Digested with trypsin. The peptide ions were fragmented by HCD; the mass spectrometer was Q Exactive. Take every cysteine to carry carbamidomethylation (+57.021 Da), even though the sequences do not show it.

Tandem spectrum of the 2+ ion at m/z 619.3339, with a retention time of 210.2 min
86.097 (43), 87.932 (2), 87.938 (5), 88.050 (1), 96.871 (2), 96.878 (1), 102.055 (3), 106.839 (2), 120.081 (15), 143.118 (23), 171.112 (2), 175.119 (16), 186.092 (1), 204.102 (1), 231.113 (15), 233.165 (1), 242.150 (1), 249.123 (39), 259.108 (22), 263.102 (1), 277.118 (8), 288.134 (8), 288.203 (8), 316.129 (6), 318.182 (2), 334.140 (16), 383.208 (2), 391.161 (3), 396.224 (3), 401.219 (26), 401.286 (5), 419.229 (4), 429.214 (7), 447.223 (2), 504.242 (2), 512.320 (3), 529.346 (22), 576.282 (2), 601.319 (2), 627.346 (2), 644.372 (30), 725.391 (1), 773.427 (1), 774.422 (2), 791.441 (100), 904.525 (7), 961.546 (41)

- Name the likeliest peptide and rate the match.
  #1 EFGIFDQLIR: 0.99

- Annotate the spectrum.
  86.10: imm L/I | 102.06: a1 | 120.08: imm F | 143.12: GI-CO internal | 171.11: GI internal | 175.12: y1 | 242.15: QL internal | 249.12: a2 | 259.11: b2-H2O | 263.10: FD internal | 277.12: b2 | 288.20: y2 | 316.13: b3-H2O | 318.18: FGI internal | 334.14: b3 | 391.16: FDQ internal | 396.22: y6(2+) | 401.29: y3 | 419.23: a4 | 429.21: b4-H2O | 447.22: b4 | 504.24: IFDQ internal | 512.32: y4-NH3 | 529.35: y4 | 576.28: b5-H2O | 627.35: y5-NH3 | 644.37: y5 | 773.43: y6-H2O | 774.42: y6-NH3 | 791.44: y6 | 904.53: y7 | 961.55: y8